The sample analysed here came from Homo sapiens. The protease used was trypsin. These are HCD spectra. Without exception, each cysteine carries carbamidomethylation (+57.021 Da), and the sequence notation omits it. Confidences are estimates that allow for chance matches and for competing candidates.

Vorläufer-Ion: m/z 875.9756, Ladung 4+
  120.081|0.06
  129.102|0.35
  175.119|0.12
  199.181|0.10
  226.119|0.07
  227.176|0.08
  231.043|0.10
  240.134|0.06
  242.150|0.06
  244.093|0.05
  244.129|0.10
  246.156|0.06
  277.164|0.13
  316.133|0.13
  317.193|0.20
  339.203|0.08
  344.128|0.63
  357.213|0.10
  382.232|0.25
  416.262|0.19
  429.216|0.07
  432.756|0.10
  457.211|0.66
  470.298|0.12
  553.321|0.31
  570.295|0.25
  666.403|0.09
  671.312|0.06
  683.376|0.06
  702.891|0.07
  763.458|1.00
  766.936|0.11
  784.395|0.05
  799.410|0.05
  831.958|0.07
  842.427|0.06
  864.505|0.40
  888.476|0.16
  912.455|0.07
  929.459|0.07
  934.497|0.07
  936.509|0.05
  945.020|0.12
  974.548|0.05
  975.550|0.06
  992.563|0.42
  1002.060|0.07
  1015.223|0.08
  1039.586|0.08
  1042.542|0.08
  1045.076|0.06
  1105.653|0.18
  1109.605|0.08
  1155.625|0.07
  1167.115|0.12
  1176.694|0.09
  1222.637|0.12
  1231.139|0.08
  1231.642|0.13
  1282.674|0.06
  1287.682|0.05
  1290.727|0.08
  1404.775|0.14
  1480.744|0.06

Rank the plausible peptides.
CALLILDKIQDESLINEKNNALQTPLHVAAR
Certainty: 99%

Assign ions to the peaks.
  763.458 y7
  992.563 y9
  864.505 y8
  553.321 y5
  382.232 y7++
  317.193 y3
  416.262 y4
  1105.653 y10
  888.476 y16++
  1404.775 y13
  1231.642 y22++ M+1
  277.164 y5++
  175.119 y1
  470.298 internal ILDK
  1167.115 y21++
  1222.637 y22-NH3++
  945.020 y17++
  766.936 y14++
  199.181 internal LL-CO
  244.129 internal DK
  432.756 y8++
  357.213 internal LDK
  1176.694 y11
  666.403 y6
  227.176 internal LL
  1290.727 y12
  1231.139 y22++
  1109.605 y20++
  1015.223 y27+++
  702.891 y13++
  1045.076 y19++
  242.150 internal IQ
  246.156 y2
  975.550 y9-H2O M+1
  244.093 internal QD
  1287.682 y23++
  974.548 y9-H2O
  936.509 y17-NH3++

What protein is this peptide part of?
Serine/threonine-protein phosphatase 6 regulatory ankyrin repeat subunit B (ANKRD44, Q8N8A2), residues 921 to 951.

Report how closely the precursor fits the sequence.
Computed m/z 875.9778, giving -2.5 ppm error.